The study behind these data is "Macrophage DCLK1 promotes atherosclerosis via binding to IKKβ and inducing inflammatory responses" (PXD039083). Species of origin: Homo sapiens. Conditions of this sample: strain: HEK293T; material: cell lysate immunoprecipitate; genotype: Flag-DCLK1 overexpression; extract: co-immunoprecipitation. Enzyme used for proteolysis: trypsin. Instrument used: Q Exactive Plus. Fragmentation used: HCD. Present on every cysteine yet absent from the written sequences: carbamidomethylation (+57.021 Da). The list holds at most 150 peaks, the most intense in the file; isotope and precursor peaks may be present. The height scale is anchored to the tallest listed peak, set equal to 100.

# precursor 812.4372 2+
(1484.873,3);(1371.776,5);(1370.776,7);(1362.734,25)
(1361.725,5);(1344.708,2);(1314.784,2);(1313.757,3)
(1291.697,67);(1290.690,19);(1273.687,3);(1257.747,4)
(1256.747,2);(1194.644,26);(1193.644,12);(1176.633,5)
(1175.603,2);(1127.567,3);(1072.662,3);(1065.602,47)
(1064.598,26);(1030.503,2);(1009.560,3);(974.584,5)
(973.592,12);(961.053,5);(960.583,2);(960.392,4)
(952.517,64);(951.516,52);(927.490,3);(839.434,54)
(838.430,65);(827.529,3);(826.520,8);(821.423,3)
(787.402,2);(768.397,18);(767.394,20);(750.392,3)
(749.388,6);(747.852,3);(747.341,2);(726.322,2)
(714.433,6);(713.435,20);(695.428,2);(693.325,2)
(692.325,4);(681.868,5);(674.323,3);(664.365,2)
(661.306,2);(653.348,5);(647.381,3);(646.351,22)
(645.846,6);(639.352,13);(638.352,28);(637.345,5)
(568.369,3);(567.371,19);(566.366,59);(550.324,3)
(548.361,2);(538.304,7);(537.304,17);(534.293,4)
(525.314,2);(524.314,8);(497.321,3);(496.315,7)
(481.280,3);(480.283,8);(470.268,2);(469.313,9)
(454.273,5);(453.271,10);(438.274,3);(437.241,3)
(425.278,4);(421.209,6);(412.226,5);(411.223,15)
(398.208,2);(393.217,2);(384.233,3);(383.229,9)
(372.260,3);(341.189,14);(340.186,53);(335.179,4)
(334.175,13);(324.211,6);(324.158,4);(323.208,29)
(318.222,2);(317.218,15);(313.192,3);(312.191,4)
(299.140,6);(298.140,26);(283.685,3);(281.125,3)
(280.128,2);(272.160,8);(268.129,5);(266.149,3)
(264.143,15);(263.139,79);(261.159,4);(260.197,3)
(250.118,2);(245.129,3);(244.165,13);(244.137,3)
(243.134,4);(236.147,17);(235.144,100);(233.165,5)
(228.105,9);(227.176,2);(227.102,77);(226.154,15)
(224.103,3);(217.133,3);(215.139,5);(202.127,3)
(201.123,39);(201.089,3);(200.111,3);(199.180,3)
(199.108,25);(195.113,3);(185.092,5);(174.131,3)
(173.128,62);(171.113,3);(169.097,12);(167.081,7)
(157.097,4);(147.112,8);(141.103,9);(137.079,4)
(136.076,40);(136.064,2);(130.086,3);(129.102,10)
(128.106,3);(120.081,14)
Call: YVAPEIIAETGYGLK (confidence 0.99)
Molecular formula: C76H118N16O23; Calculated monoisotopic mass: 1622.8556 Da; Intensity explained: 46%; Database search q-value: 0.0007; Observed mass: 1622.860 Da; Residues the ladder does not order: Y1-V2
Interpreted peaks: 235.144 a2+, 263.139 b2+, 838.430 y8+, 839.434 y8+ iso1, 340.186 internal PEI, 951.516 y9+, 136.076 imm(Y), 638.352 y6+, 298.140 internal APE, 1064.598 y10+, 767.394 y7+, 1290.690 y12+, 768.397 y7+ iso1, 236.147 a2+ iso1, 537.304 y5+, 264.143 b2+ iso1, 317.218 y3+, 411.223 internal APEI, 341.189 internal PEI iso1, 639.352 y6+ iso1, 334.175 b3+, 1193.644 y11+, 453.271 internal PEII, 129.102 y1-H2O+, 147.112 y1+, 480.283 y4+, 538.304 y5+ iso1, 645.846 y12++, 299.140 internal APE iso1, 749.388 y7-H2O+, 1361.725 y13+, 454.273 internal PEII iso1, 637.345 y12-NH3++, 412.226 internal APEI iso1, 653.348 internal PEIIAE, 335.179 b3+ iso1, 137.079 imm(Y) iso1, 130.086 y1-NH3+, 750.392 y7-H2O+ iso1, 245.129 b2-H2O+, 260.197 y2+, 318.222 y3+ iso1, 1344.708 y13-NH3+, 280.128 internal APE-H2O